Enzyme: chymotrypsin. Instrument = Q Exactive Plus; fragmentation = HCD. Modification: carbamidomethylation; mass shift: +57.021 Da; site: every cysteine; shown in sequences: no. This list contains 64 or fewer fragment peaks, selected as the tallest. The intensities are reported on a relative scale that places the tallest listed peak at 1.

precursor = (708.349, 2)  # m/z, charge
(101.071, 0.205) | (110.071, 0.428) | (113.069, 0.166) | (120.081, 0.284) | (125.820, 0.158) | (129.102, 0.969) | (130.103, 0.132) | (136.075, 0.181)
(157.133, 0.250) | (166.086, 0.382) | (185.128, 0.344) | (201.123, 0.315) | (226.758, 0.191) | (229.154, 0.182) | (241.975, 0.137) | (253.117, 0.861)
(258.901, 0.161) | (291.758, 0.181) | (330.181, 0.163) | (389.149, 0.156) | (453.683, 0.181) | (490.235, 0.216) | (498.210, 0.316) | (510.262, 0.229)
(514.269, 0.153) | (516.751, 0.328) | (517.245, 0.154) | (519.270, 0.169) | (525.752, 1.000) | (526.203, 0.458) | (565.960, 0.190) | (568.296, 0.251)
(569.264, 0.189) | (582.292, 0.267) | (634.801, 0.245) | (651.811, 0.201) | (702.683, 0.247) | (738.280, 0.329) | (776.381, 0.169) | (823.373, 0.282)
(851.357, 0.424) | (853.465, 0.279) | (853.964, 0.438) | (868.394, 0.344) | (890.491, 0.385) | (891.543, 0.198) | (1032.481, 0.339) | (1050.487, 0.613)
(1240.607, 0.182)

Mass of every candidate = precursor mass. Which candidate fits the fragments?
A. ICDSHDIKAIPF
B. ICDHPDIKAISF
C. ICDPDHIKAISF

ICDHPDIKAISF, listed as B. The number of matched b and y ions is 3 for A, 12 for B and 10 for C.

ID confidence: 99%
Peak annotations: {"166.09": "y1", "253.12": "y2", "890.49": "y8", "514.27": "y9++", "651.81": "y11++", "389.15": "b3", "526.20": "b4", "738.28": "b6", "851.36": "b7", "490.24": "b8++", "1050.49": "b9", "525.75": "b9++", "582.29": "b10++", "1032.48": "b9-H2O", "516.75": "b9-H2O++", "517.25": "b9-NH3++", "498.21": "a4", "823.37": "a7", "157.13": "AI-CO internal", "185.13": "AI internal", "201.12": "IS internal", "110.07": "imm. H", "120.08": "imm. F"}